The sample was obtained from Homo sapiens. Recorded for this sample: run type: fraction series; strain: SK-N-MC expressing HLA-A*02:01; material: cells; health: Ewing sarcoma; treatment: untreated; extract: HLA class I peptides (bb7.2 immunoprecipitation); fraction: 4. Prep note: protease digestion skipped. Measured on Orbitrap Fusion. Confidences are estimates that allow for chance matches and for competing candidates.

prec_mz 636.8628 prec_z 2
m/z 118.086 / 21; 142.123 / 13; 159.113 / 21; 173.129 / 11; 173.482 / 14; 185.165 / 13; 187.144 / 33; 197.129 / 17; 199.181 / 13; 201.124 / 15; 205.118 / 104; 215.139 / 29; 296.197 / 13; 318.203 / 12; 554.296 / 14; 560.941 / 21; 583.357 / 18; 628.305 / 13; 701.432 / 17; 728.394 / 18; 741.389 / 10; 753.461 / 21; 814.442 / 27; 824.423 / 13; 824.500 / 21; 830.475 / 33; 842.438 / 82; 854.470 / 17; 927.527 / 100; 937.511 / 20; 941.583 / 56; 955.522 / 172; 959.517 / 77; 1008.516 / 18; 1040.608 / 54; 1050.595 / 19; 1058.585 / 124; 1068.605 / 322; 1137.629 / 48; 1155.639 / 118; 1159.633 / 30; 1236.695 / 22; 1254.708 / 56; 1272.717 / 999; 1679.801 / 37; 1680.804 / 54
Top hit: LTVEERNLLSV
ID confidence: very high, 99%
Modified residues: none; Formula: C55H97N15O19; Calculated mass: 1271.7085 Da; Matched intensity: 85%; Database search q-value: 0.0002
Fragment annotation: {"y(1)": 118.086, "internal TV-CO": 173.129, "a(2)": 187.144, "b(2)-H2O": 197.129, "internal TV": 201.124, "y(2)": 205.118, "b(2)": 215.139, "b(3)-H2O": 296.197, "y(3)": 318.203, "y(6)": 701.432, "b(6)": 728.394, "a(7)": 814.442, "b(7)-H2O": 824.423, "y(7)": 830.475, "b(7)": 842.438, "a(8)": 927.527, "b(8)-H2O": 937.511, "b(8)": 955.522, "y(8)": 959.517, "a(9)": 1040.608, "b(9)-H2O": 1050.595, "y(9)": 1058.585, "b(9)": 1068.605, "b(10)-H2O": 1137.629, "b(10)": 1155.639, "y(10)": 1159.633, "p": 1272.717}